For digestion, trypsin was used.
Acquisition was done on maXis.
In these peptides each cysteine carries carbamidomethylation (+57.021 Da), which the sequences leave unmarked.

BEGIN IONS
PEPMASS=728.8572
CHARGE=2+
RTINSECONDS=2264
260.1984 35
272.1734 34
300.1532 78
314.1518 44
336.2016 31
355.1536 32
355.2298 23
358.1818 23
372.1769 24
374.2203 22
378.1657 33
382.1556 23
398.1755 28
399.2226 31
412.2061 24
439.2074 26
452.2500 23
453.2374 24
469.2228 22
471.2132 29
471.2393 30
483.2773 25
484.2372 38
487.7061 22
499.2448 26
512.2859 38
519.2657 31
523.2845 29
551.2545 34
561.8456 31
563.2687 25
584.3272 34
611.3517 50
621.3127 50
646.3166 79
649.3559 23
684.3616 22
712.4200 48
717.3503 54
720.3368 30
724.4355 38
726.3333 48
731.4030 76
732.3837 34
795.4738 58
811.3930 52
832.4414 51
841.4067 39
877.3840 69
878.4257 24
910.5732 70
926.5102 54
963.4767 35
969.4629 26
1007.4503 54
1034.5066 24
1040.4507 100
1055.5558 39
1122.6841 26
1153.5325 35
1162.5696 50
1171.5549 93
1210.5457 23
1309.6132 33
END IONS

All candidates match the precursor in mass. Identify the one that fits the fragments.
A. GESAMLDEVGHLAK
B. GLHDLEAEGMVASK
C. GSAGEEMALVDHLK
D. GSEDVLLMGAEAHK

Answer: C
Looking at matched b and y ions, we get 0 for A, 1 for B, 8 for C and 1 for D.

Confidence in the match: firm
Fragment annotation: 260.1984: y2; 512.2859: y4; 611.3517: y5; 621.3127: y11++; 724.4355: y6; 795.4738: y7; 926.5102: y8; 1055.5558: y9